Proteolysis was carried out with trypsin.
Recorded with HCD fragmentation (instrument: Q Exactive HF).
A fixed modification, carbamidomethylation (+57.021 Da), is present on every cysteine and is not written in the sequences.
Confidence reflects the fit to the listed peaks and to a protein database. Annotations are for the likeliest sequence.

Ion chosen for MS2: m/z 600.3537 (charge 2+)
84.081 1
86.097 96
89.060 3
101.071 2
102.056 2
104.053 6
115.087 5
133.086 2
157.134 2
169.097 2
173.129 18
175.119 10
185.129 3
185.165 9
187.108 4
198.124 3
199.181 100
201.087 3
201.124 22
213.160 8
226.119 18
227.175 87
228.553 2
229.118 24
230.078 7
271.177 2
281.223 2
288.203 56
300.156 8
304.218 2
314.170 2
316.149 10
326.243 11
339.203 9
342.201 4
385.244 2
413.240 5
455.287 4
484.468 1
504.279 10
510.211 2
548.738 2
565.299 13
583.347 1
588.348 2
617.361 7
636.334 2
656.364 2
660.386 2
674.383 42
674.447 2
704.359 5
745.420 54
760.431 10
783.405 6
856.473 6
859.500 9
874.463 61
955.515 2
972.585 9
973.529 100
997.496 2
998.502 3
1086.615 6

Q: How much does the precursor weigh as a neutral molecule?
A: That works out to 1198.693 Da: (m/z − 1.00728) × 2.

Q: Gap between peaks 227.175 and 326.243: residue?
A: A difference of 99.068 is observed; it matches valine (V), residue mass 99.068.

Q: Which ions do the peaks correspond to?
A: {"y1 +R": 175.119, "y2 +I": 288.203, "y4 +TD": 504.279, "y5 +L": 617.361, "y6 +G": 674.383, "y7 +A": 745.420, "y8 +E": 874.463, "y9 +V": 973.529, "y10 +I": 1086.615, "b2 +II": 227.175, "b3 +V": 326.243, "b4 +E": 455.287, "b6 +AG": 583.347, "y2-17": 271.177, "y9-18": 955.515, "a2": 199.181, "int(IV-28)": 185.165, "int(EA)": 201.087, "int(IV)": 213.160, "int(VE)": 229.118, "int(VEA)": 300.156, "int(IVE)": 342.201, "int(IVEA)": 413.240, "Imm-L/I": 86.097, "Imm-E": 102.056}

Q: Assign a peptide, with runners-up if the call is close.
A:
- IIVEAGLTDIR: high, 99%
Another precursor seems to contribute: SLDVFAPGTYK/2 at m/z 599.31, with b2 201.124, b3 316.149, y5 565.299, y6 636.334, y7 783.405, y9 997.496